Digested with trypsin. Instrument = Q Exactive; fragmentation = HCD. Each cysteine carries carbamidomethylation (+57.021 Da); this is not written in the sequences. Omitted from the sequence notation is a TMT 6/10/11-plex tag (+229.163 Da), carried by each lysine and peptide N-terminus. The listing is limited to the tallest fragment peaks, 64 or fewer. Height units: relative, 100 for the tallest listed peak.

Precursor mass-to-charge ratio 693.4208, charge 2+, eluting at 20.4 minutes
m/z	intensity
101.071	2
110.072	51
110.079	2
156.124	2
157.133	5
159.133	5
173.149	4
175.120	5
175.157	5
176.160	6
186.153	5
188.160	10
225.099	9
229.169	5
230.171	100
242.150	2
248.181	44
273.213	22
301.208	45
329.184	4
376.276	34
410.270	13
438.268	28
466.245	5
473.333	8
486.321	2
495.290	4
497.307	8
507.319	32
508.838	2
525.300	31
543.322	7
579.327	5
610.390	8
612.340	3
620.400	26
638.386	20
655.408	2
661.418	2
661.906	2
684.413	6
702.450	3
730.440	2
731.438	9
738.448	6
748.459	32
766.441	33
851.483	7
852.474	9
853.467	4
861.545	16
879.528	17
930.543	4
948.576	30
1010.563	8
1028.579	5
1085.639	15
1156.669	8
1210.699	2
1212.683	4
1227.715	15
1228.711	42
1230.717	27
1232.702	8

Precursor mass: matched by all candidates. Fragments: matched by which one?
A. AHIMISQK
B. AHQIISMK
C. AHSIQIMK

C; AHSIQIMK. Compare the matched b and y ions: 7 for A, 9 for B and 15 for C.

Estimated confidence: 99%
Ion assignments: 376.276 is y1 +K, 507.319 is y2 +M, 620.400 is y3 +I, 748.459 is y4 +Q, 861.545 is y5 +I, 948.576 is y6 +S, 1085.639 is y7 +H, 543.322 is y7^2, 301.208 is b1 +A, 438.268 is b2 +H, 525.300 is b3 +S, 638.386 is b4 +I, 766.441 is b5 +Q, 879.528 is b6 +I, 1010.563 is b7 +M, 731.438 is y4-17, 273.213 is a1, 410.270 is a2, 497.307 is a3, 610.390 is a4, 738.448 is a5, 684.413 is precursor-18^2, 225.099 is HS internal, 242.150 is IQ internal, 329.184 is SIQ internal, 466.245 is HSIQ internal, 101.071 is immonium Q, 110.072 is immonium H, 230.171 is tag ion